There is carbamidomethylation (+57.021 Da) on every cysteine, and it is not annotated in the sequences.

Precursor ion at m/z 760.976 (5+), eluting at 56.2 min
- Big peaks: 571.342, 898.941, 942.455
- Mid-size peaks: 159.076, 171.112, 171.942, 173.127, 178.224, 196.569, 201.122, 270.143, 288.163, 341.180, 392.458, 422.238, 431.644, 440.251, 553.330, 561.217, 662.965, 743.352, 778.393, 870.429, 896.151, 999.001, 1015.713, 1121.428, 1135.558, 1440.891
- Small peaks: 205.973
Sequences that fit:
  VASISLPTSCASAGTQCLISGWGNTKSSGTSYPDVLK, probability 60%
  something unlisted, probability 40%
Observed mass: 3799.844 Da
Assignments:
y18^2 942.455
b6 571.342
y17^2 898.941
y19^2 999.001
b6-H2O 553.330
y16^2 870.429
y21^2 1135.558
int SI 201.122
int SI-CO 173.127
b5-H2O 440.251
int AS 159.076
b2 171.112

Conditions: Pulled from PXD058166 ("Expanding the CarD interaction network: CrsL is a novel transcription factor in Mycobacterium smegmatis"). The biological material was derived from Mycolicibacterium smegmatis. Protein cleavage by trypsin. For these measurements the instrument was Orbitrap Fusion Lumos and fragmentation was done by HCD.